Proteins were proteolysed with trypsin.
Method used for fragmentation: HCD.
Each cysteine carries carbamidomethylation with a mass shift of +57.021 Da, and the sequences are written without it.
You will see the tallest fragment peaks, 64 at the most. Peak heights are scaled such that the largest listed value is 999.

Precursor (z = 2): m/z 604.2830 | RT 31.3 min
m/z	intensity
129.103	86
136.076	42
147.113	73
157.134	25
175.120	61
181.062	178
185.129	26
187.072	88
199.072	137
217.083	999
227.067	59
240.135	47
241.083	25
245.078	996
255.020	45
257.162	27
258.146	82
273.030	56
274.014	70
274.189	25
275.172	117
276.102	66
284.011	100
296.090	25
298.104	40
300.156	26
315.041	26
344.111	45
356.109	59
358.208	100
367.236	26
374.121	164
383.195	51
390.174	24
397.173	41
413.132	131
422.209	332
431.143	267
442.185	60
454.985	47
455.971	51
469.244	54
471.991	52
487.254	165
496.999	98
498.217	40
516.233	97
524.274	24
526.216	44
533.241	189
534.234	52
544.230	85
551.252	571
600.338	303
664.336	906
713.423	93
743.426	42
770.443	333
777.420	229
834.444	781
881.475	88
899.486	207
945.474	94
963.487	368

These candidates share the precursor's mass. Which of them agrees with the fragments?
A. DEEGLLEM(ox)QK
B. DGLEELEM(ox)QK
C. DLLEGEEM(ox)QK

A fits best.

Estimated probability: 99%
Peak identities: 129.103 (y1-H2O) | 147.113 (y1) | 187.072 (EG internal) | 217.083 (a2) | 227.067 (b2-H2O) | 245.078 (b2) | 257.162 (y2-H2O) | 258.146 (y2-NH3) | 275.172 (y2) | 276.102 (M(ox)Q internal) | 300.156 (EGL internal) | 356.109 (b3-H2O) | 358.208 (y3-CH4SO) | 374.121 (b3) | 390.174 (LEM(ox) internal) | 413.132 (b4-H2O) | 422.209 (y3) | 431.143 (b4) | 487.254 (y4-CH4SO) | 516.233 (a5) | 526.216 (b5-H2O) | 533.241 (y4-H2O) | 544.230 (b5) | 551.252 (y4) | 600.338 (y5-CH4SO) | 664.336 (y5) | 713.423 (y6-CH4SO) | 770.443 (y7-CH4SO) | 777.420 (y6) | 834.444 (y7) | 899.486 (y8-CH4SO) | 945.474 (y8-H2O) | 963.487 (y8)